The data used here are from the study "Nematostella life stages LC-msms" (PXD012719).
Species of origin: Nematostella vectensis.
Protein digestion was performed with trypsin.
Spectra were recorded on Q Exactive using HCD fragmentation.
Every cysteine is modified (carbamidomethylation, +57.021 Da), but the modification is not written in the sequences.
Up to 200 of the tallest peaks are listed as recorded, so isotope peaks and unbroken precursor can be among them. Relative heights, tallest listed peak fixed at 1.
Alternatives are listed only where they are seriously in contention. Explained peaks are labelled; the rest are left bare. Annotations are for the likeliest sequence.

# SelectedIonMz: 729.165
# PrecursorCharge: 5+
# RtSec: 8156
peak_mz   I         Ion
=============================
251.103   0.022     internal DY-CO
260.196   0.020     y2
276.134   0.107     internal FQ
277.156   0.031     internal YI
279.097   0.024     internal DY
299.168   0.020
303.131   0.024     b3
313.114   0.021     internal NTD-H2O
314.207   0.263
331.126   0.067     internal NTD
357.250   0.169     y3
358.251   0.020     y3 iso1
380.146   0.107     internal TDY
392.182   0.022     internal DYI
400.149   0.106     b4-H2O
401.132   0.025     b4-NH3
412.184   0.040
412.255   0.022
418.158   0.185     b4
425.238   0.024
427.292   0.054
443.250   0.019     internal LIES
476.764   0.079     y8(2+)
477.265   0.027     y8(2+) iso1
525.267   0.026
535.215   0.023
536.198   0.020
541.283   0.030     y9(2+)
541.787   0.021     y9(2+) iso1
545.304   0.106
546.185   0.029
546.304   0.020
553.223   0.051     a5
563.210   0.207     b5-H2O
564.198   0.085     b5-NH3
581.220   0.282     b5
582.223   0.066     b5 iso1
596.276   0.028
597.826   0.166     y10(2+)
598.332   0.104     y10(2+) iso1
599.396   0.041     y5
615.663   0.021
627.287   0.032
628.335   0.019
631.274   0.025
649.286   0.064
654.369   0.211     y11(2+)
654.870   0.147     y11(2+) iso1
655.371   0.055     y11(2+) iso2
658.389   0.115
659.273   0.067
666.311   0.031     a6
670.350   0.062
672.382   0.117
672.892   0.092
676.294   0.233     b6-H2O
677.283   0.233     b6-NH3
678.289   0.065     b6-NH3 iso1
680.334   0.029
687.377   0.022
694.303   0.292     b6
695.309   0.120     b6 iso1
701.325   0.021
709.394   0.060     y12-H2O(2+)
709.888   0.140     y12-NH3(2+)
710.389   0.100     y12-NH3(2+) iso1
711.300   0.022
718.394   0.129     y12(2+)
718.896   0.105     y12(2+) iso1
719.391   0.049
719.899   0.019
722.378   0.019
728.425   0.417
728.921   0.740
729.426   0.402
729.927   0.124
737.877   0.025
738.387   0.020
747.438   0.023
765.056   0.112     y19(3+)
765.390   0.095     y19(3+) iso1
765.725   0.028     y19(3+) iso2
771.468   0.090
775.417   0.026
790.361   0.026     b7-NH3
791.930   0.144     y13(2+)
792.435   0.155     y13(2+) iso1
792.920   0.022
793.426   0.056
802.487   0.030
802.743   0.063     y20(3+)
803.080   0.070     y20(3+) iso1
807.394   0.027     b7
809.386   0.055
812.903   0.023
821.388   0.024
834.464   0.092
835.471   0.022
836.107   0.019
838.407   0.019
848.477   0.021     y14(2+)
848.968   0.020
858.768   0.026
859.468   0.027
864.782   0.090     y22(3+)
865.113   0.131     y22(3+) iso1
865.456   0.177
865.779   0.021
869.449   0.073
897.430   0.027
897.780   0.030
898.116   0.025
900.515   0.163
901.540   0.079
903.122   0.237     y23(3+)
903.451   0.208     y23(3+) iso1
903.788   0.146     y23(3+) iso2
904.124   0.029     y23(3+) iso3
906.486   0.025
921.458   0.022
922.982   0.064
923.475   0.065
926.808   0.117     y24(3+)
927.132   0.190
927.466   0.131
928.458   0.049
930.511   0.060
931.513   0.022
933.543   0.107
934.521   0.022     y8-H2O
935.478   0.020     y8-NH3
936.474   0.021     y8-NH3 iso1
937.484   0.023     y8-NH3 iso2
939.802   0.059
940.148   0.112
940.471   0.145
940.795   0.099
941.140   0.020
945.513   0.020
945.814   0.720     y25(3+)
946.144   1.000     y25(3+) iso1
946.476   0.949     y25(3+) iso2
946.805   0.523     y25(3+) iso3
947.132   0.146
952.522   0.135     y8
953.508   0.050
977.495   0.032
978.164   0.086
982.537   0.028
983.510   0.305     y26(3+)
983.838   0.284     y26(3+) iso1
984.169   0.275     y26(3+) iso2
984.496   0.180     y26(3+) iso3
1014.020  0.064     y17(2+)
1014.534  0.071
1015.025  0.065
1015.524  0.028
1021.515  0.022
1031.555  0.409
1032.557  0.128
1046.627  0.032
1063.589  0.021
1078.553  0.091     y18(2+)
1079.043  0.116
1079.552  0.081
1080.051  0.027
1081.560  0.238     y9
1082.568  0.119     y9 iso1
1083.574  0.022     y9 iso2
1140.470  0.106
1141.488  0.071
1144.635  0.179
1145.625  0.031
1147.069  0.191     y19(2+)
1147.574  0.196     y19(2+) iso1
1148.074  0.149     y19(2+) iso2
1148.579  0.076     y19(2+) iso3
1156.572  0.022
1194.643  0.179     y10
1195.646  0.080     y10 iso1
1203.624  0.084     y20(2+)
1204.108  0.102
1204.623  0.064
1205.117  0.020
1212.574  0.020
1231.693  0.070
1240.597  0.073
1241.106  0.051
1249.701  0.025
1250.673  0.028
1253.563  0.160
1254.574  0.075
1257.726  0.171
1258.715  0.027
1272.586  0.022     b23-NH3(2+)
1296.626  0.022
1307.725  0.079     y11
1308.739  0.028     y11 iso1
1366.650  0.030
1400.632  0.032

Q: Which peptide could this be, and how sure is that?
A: SNTDYIIGADSVLHESEDLFQLIESHENKPLK, 99%

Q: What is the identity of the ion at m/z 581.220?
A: The signal at m/z 581.220 corresponds to b5, namely the first 5 residues (SNTDY), charge 1+.

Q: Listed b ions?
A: b3, b4, b5, b6 and b7.